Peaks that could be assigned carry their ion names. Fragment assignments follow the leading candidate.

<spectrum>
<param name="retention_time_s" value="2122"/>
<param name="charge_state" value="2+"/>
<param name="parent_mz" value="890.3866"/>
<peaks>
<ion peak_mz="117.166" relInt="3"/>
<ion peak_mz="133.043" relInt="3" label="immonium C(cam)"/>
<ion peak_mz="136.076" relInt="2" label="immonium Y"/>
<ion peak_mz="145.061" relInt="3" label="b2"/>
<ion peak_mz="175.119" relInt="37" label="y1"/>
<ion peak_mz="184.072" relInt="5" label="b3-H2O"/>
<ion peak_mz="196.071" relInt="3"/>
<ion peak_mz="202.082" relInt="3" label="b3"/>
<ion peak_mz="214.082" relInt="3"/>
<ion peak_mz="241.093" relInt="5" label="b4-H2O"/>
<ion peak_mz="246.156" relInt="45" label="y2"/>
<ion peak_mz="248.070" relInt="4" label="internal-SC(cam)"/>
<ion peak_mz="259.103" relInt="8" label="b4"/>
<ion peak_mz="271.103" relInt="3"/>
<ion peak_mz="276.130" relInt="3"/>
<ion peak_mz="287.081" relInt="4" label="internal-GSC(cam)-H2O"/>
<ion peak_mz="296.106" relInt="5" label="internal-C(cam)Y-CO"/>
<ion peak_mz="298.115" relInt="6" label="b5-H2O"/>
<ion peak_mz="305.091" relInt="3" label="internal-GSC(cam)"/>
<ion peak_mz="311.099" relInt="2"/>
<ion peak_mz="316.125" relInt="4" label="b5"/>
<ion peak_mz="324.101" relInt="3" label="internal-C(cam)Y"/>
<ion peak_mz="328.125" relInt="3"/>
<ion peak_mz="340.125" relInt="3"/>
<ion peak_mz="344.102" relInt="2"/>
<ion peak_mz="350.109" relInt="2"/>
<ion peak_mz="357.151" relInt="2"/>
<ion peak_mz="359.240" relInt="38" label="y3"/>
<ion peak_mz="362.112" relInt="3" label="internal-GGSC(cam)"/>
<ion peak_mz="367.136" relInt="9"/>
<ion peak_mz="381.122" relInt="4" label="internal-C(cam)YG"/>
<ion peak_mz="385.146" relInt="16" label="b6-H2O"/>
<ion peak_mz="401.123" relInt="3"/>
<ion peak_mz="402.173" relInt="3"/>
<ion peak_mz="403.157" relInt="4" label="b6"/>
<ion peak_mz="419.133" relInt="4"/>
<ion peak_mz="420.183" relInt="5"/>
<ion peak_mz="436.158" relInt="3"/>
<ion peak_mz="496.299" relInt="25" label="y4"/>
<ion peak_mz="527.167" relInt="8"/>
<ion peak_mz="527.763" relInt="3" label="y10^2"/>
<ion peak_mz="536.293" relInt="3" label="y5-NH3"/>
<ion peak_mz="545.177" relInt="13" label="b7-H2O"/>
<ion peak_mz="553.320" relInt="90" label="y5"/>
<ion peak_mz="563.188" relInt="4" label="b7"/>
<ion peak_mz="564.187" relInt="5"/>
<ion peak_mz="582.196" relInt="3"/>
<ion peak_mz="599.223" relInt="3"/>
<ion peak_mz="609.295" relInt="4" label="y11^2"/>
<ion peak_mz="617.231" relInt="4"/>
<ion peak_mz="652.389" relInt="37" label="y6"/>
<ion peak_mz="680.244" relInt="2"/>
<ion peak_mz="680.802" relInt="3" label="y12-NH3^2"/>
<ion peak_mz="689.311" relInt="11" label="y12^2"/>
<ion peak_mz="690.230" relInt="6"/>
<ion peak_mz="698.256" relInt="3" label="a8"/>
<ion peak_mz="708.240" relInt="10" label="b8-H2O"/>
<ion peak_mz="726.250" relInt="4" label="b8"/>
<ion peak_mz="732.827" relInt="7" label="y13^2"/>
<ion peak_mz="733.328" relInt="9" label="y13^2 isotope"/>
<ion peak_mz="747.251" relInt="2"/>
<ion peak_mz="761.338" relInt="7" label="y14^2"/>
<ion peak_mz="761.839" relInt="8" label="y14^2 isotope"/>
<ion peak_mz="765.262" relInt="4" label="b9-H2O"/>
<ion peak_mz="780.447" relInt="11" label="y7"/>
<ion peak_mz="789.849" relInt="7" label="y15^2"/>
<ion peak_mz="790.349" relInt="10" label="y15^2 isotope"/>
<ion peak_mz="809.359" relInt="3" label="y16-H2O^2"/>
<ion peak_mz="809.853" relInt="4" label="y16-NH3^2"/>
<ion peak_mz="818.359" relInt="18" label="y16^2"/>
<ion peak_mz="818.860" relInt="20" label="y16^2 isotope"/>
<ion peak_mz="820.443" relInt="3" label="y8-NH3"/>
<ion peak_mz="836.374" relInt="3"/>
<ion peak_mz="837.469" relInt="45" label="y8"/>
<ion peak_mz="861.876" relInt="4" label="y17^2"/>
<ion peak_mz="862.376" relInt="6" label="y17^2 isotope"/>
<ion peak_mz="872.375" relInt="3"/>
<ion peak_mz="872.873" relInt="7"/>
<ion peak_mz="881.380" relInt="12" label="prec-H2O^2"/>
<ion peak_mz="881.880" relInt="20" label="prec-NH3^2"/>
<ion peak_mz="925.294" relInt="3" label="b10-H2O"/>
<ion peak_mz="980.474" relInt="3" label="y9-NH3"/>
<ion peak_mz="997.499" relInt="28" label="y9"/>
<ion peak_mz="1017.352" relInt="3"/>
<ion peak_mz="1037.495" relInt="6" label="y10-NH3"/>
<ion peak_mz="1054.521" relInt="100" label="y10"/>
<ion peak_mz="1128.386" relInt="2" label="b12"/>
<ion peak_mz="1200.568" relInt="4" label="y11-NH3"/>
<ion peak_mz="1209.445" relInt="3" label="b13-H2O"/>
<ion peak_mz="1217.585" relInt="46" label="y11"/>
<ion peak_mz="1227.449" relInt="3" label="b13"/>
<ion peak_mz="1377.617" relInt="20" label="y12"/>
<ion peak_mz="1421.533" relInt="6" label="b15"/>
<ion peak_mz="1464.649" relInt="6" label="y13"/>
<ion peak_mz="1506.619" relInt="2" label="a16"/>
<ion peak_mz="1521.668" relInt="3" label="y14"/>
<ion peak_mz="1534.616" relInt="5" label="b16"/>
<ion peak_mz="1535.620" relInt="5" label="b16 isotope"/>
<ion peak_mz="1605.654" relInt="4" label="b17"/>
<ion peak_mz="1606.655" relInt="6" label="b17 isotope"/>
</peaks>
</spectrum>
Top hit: GSGGGSC(cam)YGC(cam)GQVGHLAR
Posterior probability: 0.99
Modified residues: carbamidomethylation on C7 and carbamidomethylation on C10
Chemical formula: C70H110N26O25S2
Theoretical neutral mass: 1778.7577 Da
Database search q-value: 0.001
Protein match: Zinc knuckle domain protein (A0A0F7SHP6)
Organism: Phaffia rhodozyma
Measured neutral mass: 1778.759 Da
Specificity: one end was not made by the enzyme

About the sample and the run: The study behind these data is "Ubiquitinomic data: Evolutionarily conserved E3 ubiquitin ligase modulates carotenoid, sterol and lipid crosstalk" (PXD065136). Sampled organism(s): Phaffia rhodozyma. Sample details: strain: CBS 6938; genotype: wild type; material: cells; time: 12 h culture; extract: K-ε-GG ubiquitin remnant peptide enrichment. The proteins underwent trypsin digestion. MS instrument: Q Exactive HF-X | fragmentation: HCD.